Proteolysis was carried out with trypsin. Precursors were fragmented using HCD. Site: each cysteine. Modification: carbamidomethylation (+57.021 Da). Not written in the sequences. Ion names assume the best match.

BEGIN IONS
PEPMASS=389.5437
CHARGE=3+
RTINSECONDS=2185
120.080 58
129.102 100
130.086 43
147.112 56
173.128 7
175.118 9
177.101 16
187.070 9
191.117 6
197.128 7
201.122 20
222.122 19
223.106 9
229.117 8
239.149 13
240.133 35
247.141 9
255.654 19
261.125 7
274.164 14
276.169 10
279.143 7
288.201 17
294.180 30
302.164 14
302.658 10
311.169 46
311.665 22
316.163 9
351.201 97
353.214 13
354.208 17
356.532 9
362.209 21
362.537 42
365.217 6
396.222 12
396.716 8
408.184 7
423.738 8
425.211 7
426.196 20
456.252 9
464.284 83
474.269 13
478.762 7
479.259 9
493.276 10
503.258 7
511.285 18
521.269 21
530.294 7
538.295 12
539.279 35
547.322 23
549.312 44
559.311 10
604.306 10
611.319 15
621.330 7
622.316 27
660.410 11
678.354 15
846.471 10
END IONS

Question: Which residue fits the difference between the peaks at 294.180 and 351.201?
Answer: Taking the difference yields 57.021, in agreement with glycine (G), residue mass 57.021.

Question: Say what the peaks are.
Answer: y1 +K at 147.112; y2 +F at 294.180; y3 +G at 351.201; y4 +I at 464.284; y5 +M(ox) at 611.319; y1-H2O at 129.102; y1-NH3 at 130.086; y2-H2O at 276.169; y5-CH4SO at 547.322; y8-CH4SO at 846.471; b2-H2O at 239.149; b2-NH3 at 240.133; b2-H2O 2+ at 120.080; b4-H2O at 425.211; b4-NH3 at 426.196; b5-H2O at 538.295; b5-NH3 at 539.279

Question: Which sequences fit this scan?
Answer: QKGELM(ox)IGFK
Posterior probability: 0.99
Alternative assignments: none found

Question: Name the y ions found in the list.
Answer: y1, y2, y3, y4 and y5.